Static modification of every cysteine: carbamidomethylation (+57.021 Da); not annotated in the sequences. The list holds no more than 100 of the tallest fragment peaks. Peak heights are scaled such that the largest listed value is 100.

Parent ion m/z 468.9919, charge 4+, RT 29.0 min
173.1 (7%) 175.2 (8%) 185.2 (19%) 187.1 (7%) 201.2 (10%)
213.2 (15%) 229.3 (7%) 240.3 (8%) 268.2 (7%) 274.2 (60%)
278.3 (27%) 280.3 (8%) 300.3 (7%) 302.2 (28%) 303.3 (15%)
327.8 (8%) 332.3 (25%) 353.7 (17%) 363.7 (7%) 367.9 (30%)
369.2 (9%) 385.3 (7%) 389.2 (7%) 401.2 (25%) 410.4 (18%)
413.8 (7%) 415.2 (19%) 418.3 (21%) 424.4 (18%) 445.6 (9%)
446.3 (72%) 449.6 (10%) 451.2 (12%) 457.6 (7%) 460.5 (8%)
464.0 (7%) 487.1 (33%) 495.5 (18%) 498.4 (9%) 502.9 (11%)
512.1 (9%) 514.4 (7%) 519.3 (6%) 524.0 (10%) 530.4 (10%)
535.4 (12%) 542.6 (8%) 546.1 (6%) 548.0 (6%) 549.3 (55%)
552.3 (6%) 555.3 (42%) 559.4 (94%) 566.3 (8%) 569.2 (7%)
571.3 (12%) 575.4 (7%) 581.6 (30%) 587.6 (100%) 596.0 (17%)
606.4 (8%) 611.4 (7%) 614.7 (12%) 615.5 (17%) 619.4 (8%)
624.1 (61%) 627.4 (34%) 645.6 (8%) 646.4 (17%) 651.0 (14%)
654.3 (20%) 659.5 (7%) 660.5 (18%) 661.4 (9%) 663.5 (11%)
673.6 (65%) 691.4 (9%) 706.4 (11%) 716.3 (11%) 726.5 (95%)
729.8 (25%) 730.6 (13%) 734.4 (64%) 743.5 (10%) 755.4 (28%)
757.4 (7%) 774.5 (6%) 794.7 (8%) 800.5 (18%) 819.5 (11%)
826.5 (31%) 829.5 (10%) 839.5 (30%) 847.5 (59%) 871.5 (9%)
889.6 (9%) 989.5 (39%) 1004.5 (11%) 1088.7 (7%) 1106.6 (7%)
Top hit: IDGELVEKYATVHDGAR
Confidence in the match: 99%
Alternative assignments: none
PTMs: none
Precursor mass error: +0.4 ppm
Share of listed intensity explained: 40%
Cleavages seen: 14 of 16
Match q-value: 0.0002
Observed mass: 1871.938 Da
Stretches of unproven order: D14-A16
Peak annotations:
175.2,y1
201.2,a2
268.2,b3-H2O
278.3,y5++
327.8,y6++
401.2,y4-NH3
413.8,y8++
415.2,b4
418.3,y4
487.1,y13+++
495.5,y9++
549.3,y15+++
555.3,y5
559.4,y10++
587.6,y16+++
624.1,y11++
627.4,b6
651.0,b12-H2O++
654.3,y6
673.6,y12++
755.4,y7
794.7,y14++
826.5,y8
989.5,y9

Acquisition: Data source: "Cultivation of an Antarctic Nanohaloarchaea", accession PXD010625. Sample conditions: run type: fraction series; organism: Candidatus Nanohaloarchaeum antarcticus with Halorubrum lacusprofundi (enrichment co-culture); material: cells (whole cell protein extract); extract: SDS-PAGE gel slice, in-gel trypsin digest; fraction: gel slice 95-175 kDa. The sample was digested using trypsin. Data acquired on Orbitrap Fusion Lumos. Low-resolution MS/MS; allow 0.5 m/z on fragment masses.